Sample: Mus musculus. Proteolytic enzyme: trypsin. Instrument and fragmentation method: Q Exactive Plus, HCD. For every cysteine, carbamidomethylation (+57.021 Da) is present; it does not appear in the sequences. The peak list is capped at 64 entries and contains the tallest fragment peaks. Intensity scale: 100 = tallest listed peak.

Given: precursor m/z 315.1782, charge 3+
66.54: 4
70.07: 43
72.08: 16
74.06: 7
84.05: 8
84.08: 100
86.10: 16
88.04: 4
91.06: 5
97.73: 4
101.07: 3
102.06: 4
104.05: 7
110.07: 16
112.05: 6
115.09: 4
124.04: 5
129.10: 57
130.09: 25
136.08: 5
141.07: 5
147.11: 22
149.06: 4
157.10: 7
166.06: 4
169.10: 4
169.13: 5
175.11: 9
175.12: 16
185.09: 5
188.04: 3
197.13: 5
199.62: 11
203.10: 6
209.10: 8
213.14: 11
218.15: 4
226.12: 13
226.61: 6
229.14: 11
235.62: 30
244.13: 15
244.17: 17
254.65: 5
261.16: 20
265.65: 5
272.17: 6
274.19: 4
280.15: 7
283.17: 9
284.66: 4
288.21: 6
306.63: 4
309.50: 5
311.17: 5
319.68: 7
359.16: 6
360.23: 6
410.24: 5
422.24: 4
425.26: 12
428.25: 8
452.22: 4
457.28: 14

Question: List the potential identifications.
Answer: KDKDPVNK, 0.99

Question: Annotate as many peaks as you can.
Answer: 84.08 -> K-NH3 immonium | 129.10 -> y1-H2O | 70.07 -> P immonium | 235.62 -> b4-NH3^2+ | 130.09 -> y1-NH3 | 147.11 -> y1 | 261.16 -> y2 | 72.08 -> V immonium | 244.13 -> b2 | 457.28 -> y4 | 226.12 -> b2-H2O | 229.14 -> y4^2+ | 74.06 -> y1^2+ | 359.16 -> internal DKD | 360.23 -> y3 | 309.50 -> prec-NH3^3+ | 311.17 -> internal PVN | 88.04 -> D immonium

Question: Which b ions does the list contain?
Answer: b2.

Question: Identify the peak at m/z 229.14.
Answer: The m/z 229.14 peak is y4^2+, meaning the last 4 residues (PVNK), charge 2+.

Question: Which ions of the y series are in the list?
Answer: y1, y2, y3 and y4.

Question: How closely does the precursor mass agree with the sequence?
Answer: theoretical_mz=315.1784; error=-0.7 ppm.